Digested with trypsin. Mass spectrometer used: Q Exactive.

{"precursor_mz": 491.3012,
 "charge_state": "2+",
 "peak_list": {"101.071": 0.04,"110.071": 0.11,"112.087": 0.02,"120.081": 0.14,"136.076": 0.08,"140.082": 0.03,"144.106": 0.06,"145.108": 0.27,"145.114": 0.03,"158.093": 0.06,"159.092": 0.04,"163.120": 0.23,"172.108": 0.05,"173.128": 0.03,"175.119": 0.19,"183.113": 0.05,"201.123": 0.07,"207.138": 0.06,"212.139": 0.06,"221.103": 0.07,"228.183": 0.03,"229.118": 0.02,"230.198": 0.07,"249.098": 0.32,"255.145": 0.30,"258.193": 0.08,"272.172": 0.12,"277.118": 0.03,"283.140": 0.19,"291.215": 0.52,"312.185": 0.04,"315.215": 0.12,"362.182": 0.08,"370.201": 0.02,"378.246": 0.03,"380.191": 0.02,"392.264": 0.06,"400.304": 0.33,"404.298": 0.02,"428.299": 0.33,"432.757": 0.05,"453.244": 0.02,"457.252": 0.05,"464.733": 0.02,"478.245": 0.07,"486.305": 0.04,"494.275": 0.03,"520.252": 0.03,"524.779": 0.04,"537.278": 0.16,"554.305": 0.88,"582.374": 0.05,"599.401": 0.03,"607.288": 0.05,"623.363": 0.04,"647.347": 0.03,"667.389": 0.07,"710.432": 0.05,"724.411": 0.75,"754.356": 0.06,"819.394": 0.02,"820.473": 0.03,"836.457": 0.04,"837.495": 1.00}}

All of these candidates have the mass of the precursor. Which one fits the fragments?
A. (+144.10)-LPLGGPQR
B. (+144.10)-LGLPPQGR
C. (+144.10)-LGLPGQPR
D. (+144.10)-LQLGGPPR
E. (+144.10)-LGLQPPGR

C
Series b and y, matched ions: 5 for A, 8 for B, 11 for C, 5 for D and 7 for E.

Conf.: 99%
Matched peaks:
Q immonium	101.071
R-NH3 immonium	112.087
tag ion	145.108
y1-NH3	158.093
y1	175.119
a1	230.198
y2-NH3	255.145
b1	258.193
y2	272.172
int. PGQ	283.140
b2	315.215
int. PGQP	380.191
a3	400.304
b3	428.299
y4	457.252
y5-NH3	537.278
y5	554.305
b5	582.374
y6	667.389
b6	710.432
y7	724.411